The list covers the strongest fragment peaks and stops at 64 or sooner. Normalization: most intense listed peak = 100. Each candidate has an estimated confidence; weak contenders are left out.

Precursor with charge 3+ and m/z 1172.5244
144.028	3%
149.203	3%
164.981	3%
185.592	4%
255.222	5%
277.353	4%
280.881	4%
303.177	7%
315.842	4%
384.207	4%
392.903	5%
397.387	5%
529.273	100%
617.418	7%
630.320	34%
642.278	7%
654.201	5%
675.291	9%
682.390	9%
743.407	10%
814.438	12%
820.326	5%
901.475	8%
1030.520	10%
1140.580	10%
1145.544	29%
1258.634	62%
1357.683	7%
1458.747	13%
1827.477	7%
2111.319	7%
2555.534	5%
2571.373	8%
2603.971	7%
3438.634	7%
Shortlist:
- SEESNKENSSEMDYLENATVIDESALTPEQR | good
Modified residues: none
Monoisotopic mass: 3514.5529 Da
Precursor error: -0.4 ppm
Share of listed intensity explained: 70%
Bonds covered: 12 of 30
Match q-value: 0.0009
Protein: Terminal uridylyltransferase 4 (Tut4, B2RX14)
Organism: Mus musculus
Observed mass: 3514.551 Da
Interpreted peaks:
144.028	3% none
149.203	3% none
164.981	3% none
185.592	4% none
255.222	5% none
277.353	4% none
280.881	4% none
303.177	7% y2
315.842	4% none
384.207	4% none
392.903	5% none
397.387	5% none
529.273	100% y4
617.418	7% none
630.320	34% y5
642.278	7% none
654.201	5% none
675.291	9% b6
682.390	9% none
743.407	10% y6
814.438	12% y7
820.326	5% none
901.475	8% y8
1030.520	10% y9
1140.580	10% none
1145.544	29% y10
1258.634	62% y11
1357.683	7% y12
1458.747	13% y13
1827.477	7% none
2111.319	7% none
2555.534	5% none
2571.373	8% none
2603.971	7% none
3438.634	7% none

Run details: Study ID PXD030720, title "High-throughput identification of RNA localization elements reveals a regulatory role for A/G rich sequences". Sample species: Mus musculus. Recorded for this sample: material: RNA pull-down eluate from differentiated neuronal cell lysate; extract: desthiobiotinylated RNA affinity purification. Proteolysis: trypsin. Analysis was carried out on Q Exactive HF. These are deconvoluted peaks, so an ion of higher charge, the precursor included, can appear at its 1+ m/z.